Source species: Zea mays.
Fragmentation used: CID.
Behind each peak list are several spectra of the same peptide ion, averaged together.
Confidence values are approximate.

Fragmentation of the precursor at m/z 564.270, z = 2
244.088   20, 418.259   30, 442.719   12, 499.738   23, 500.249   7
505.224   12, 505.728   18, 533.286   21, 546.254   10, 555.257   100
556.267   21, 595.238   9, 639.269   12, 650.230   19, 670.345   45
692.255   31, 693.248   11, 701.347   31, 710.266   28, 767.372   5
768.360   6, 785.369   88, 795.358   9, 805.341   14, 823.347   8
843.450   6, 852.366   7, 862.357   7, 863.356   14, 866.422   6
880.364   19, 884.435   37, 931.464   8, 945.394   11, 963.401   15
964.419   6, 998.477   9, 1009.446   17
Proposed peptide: ENVDHDLGTK, probability 0.99
Modified residues: none | Chemical formula: C46H74N14O19 | Intensity explained: 77% | Bond coverage: 8 of 9
Explained peaks:
244.088   20 <b(2)>, 418.259   30 <y(4)>, 442.719   12 <y(8) 2+>, 499.738   23 <y(9) 2+>, 500.249   7 <y(9) 2+ M+1>
505.224   12 <?>, 505.728   18 <?>, 533.286   21 <y(5)>, 546.254   10 <?>, 555.257   100 <prec-H2O 2+>
556.267   21 <?>, 595.238   9 <b(5)>, 639.269   12 <?>, 650.230   19 <?>, 670.345   45 <y(6)>
692.255   31 <b(6)-H2O>, 693.248   11 <b(6)-NH3>, 701.347   31 <?>, 710.266   28 <b(6)>, 767.372   5 <y(7)-H2O>
768.360   6 <?>, 785.369   88 <y(7)>, 795.358   9 <a(7)>, 805.341   14 <b(7)-H2O>, 823.347   8 <b(7)>
843.450   6 <?>, 852.366   7 <a(8)>, 862.357   7 <b(8)-H2O>, 863.356   14 <b(8)-NH3>, 866.422   6 <y(8)-H2O>
880.364   19 <b(8)>, 884.435   37 <y(8)>, 931.464   8 <?>, 945.394   11 <?>, 963.401   15 <b(9)-H2O>
964.419   6 <b(9)-H2O M+1>, 998.477   9 <y(9)>, 1009.446   17 <?>